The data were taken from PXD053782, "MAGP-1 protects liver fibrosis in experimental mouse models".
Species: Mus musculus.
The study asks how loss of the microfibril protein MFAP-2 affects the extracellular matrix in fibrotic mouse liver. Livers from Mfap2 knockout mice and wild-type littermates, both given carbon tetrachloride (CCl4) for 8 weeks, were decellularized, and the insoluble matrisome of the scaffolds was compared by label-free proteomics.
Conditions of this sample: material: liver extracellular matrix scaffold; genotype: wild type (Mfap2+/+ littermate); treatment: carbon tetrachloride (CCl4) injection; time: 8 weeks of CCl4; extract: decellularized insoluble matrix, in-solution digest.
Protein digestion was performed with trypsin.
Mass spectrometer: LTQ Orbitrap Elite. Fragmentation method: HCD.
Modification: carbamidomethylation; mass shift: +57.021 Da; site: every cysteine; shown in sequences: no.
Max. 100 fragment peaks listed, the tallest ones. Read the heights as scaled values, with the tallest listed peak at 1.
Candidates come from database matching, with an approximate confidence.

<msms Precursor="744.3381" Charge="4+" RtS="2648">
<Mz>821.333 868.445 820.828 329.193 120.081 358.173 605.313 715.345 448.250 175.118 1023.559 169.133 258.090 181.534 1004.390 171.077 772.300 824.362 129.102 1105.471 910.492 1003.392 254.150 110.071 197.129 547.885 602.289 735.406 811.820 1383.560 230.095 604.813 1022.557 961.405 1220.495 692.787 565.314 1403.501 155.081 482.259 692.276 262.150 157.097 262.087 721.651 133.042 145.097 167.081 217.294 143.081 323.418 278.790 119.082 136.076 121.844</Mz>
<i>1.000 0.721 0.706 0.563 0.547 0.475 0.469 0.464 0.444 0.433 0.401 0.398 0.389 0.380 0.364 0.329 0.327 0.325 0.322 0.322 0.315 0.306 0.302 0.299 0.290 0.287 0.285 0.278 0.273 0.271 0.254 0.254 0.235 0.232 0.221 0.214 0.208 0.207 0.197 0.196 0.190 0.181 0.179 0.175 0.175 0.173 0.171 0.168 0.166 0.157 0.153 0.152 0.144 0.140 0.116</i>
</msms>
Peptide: IGPVEVDSAPVGVNPCYDGSHTCDTTAR 90%
Formula: C123H192N36O46S2 | Calculated mass: 2973.3233 Da | Error: +0.0 ppm | Intensity explained: 41% | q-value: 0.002 | Precursor neutral mass: 2973.323 Da | Termini: one end was not made by the enzyme | Order not fixed by the main ion series: I1-A9, P10-N14, G19-S20, T22-D24, T25-A27
Annotation: {"175.118": "y1+", "448.250": "y4+", "824.362": "y7+", "961.405": "y8+", "1105.471": "y10+", "1220.495": "y11+", "1383.560": "y12+", "692.276": "y12++", "772.300": "y13++", "820.828": "y14++", "868.445": "b9+", "329.193": "y3-H2O+", "811.820": "y14-H2O++", "254.150": "internal-GPV", "110.071": "Imm-H", "133.042": "Imm-C(cam)", "136.076": "Imm-Y", "821.333": "y14++ isotope"}